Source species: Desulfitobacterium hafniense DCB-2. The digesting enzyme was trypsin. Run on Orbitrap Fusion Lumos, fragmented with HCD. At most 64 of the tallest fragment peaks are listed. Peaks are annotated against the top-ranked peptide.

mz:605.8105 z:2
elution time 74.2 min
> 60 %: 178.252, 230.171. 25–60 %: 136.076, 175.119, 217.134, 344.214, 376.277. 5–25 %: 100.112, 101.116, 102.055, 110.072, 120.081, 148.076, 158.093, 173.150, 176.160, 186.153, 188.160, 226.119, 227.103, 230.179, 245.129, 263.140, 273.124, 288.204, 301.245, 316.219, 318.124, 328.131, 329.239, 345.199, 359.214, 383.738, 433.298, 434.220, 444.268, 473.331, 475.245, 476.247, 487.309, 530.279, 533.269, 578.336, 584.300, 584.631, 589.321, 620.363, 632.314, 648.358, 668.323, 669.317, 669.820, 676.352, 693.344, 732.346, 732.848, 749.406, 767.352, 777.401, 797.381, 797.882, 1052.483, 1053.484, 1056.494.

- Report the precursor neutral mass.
  Using (m/z − 1.00728) × 2, the mass is 1209.606 Da.

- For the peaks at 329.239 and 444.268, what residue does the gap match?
  Spacing 115.029 -> aspartate (D), residue mass 115.027.

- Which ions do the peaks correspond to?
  {"175.119": "y1 +R", "434.220": "y3 +VC(cam)", "767.352": "y6 +GFE", "329.239": "b1 +(tmt)-V", "444.268": "b2 +D", "648.358": "b4 +GF", "777.401": "b5 +E", "158.093": "y1-NH3", "318.124": "y2-NH3", "301.245": "a1", "620.363": "a4", "749.406": "a5", "102.055": "immonium E", "120.081": "immonium F", "230.171": "tag ion"}

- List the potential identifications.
  (tmt)-VDGFEVC(cam)R, probable, 95%

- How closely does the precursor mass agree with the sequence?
  Theoretical m/z 605.8080; mass error +4.1 ppm.

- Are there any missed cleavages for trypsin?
  Missed sites: 0.

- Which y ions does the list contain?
  y1, y3 and y6.

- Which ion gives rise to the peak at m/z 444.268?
  m/z 444.268 is labelled b2, which refers to the first 2 residues (VD), charge 1+.